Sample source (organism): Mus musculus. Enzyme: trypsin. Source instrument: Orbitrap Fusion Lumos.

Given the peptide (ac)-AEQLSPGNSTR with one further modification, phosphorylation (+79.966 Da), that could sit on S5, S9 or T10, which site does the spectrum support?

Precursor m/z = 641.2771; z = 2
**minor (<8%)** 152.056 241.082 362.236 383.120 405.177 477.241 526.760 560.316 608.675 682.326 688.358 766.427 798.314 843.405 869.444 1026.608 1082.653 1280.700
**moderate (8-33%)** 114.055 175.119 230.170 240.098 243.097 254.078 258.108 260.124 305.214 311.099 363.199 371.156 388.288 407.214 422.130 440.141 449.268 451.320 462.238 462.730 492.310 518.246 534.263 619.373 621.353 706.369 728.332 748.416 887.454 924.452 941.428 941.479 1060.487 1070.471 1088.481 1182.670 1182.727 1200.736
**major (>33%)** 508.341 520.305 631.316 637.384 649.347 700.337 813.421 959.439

There is a fit between y3 at 363.199, y5 at 534.263 and y6 at 631.316 and S5, and none between y3 at 363.199, y5 at 534.263 and y6 at 631.316 and S9. Looking at y3 at 363.199, y5 at 534.263 and y6 at 631.316, the match is with S5, not with T10. The peptide is (ac)-AEQLS(ph)PGNSTR, with the modification on S5.

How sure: 99%
Peak assignments: {"631.316": "y6", "813.421": "y8-H3PO4", "700.337": "y7-H3PO4", "243.097": "b2", "534.263": "y5", "363.199": "y3", "114.055": "b1", "175.119": "y1", "371.156": "b3", "941.479": "y9-H3PO4", "407.214": "y8-H3PO4^2", "798.314": "y7", "477.241": "y4"}